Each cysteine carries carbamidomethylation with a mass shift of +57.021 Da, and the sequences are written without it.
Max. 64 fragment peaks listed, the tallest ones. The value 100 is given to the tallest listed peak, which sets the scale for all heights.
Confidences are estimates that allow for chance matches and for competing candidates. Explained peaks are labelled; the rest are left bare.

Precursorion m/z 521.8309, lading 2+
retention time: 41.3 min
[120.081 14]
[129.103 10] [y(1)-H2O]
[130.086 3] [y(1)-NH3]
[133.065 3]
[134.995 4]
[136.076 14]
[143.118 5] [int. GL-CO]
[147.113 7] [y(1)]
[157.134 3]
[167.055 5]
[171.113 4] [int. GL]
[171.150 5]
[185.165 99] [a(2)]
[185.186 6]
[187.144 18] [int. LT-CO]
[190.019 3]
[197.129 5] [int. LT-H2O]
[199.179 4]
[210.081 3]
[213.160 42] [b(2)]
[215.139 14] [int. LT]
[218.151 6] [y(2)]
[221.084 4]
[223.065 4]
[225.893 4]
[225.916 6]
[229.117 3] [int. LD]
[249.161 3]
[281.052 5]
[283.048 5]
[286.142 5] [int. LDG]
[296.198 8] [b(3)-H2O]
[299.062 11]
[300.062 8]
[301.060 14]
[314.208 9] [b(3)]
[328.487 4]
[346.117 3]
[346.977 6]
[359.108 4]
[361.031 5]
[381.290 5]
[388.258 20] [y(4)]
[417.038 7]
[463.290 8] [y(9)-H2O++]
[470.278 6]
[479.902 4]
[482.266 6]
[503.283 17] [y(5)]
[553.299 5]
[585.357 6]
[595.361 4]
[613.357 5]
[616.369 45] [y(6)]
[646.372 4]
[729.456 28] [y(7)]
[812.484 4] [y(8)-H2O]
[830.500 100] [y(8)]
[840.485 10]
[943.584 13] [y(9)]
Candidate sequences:
* VLTLLDGLAK, 0.99
Elemental formula: C48H87N11O14 | Calculated mass: 1041.6434 Da | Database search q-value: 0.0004 | Order not shown by the fragments: G7-L8

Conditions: Proteins were cut into peptides with trypsin. Acquisition details: instrument Q Exactive HF, fragmentation HCD.